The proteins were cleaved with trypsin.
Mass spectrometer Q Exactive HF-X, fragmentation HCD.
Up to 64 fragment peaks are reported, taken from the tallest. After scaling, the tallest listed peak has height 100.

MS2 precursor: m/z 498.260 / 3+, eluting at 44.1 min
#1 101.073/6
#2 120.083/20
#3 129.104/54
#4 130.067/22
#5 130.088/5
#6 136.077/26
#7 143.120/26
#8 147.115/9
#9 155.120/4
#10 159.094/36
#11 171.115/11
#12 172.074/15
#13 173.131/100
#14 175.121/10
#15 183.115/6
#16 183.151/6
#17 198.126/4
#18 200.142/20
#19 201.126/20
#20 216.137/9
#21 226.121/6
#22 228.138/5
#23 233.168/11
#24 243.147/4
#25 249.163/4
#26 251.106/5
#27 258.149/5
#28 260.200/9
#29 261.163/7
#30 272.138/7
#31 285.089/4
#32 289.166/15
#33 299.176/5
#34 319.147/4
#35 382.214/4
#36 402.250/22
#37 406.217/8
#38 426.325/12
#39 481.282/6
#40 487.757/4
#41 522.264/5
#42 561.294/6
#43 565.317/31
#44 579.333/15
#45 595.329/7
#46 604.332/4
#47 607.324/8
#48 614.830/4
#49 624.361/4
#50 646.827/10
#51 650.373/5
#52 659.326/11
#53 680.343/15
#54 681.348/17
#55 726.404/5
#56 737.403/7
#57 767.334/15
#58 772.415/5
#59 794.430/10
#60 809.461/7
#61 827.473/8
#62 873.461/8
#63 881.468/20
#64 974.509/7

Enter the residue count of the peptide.
It has 13 residues.

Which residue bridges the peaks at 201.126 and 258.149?
A gap of 57.023 fits glycine (G), residue mass 57.021.

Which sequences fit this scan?
SLGNFTTIHDM(+15.99)LK
Conf.: 0.99
Also possible: nothing close

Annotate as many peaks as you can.
  147.115 y_1
  260.200 y_2
  522.264 y_4
  659.326 y_5
  772.415 y_6
  873.461 y_7
  974.509 y_8
  487.757 y_8^2
  561.294 y_9^2
  646.827 y_11^2
  201.126 b_2
  258.149 b_3
  129.104 y_1-H2O
  130.088 y_1-NH3
  595.329 y_5-CH4SO
  809.461 y_7-CH4SO
  614.830 y_11-CH4SO^2
  183.115 b_2-H2O
  173.131 a_2
  319.147 int(GNF)
  120.083 F immonium

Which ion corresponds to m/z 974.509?
Assignment for m/z 974.509: y_8, i.e. the last 8 residues (TTIHDMLK), charge 1+.

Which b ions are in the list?
b2 and b3.

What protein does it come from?
Cysteine--tRNA ligase (cysS, A0AB35FZW8, Leuconostoc gelidum), residues 274 to 286 (other genes whose proteins hold it: 1).